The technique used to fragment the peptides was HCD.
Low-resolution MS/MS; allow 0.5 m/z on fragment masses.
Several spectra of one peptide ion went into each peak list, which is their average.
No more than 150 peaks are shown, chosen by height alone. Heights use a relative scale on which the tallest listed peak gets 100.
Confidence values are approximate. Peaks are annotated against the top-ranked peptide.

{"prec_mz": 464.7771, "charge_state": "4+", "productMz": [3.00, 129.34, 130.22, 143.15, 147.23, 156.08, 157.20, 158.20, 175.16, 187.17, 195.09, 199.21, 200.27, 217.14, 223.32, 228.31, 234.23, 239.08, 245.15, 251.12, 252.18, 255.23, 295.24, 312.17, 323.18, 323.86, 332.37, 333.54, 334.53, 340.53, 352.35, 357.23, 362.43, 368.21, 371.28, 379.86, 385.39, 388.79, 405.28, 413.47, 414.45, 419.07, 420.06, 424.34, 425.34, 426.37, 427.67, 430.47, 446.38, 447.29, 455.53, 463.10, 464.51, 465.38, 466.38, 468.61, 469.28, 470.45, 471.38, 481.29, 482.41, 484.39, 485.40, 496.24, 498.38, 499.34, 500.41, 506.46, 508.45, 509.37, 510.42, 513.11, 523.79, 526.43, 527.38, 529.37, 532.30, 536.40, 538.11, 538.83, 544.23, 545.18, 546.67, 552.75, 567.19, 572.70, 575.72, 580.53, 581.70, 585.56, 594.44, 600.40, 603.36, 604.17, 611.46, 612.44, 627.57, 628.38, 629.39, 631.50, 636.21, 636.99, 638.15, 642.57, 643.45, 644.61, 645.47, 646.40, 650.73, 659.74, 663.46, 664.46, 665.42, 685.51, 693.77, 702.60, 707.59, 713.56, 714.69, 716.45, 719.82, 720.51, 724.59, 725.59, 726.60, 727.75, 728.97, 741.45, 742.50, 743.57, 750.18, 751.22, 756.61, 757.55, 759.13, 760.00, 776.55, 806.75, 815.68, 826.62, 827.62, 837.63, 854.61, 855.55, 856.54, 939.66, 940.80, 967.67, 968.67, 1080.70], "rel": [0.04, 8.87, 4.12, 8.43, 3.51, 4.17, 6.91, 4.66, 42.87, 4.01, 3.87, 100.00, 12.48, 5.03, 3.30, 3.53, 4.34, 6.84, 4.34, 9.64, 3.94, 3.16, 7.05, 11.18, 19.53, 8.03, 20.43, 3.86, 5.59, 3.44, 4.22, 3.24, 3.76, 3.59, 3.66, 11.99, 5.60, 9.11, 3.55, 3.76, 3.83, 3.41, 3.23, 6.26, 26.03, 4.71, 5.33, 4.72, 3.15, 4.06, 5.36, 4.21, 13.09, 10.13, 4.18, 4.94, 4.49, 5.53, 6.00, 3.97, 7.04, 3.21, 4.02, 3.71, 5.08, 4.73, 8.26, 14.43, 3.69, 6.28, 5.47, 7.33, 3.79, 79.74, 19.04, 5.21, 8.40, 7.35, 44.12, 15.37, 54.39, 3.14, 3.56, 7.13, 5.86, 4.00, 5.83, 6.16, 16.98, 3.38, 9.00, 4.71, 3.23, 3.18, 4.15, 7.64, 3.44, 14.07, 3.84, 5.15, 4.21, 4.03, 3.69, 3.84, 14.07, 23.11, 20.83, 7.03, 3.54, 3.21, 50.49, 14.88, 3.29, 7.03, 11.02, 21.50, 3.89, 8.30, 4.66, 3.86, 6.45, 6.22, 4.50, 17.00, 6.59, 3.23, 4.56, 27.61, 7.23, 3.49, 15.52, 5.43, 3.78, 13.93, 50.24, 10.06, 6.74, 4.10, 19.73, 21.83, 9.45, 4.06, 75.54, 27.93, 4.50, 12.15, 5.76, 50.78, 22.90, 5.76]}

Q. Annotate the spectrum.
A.
m/z 175.16: y1
m/z 199.21: a2
m/z 312.17: y2
m/z 332.37: y5²⁺
m/z 388.79: y6²⁺
m/z 425.34: y3
m/z 426.37: y3 isotope
m/z 506.46: y12³⁺
m/z 526.43: y4
m/z 527.38: y4 isotope
m/z 544.23: y13³⁺
m/z 663.46: y5
m/z 664.46: y5 isotope
m/z 702.60: y11²⁺
m/z 724.59: b6
m/z 750.18: y12-H2O²⁺
m/z 759.13: y12²⁺
m/z 776.55: y6
m/z 815.68: y13²⁺
m/z 837.63: b7
m/z 1080.70: b9

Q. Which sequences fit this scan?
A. LILLDRLNELHTLHR (prob. 99%)

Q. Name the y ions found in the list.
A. y1, y2, y3, y4, y5, y6, y11, y12 and y13.

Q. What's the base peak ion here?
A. The peak at m/z 199.21 is assigned to a2, which represents the first 2 residues (LI), charge 1+, minus CO.

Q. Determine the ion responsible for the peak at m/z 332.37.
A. The signal at m/z 332.37 is annotated y5²⁺: the last 5 residues (HTLHR), charge 2+.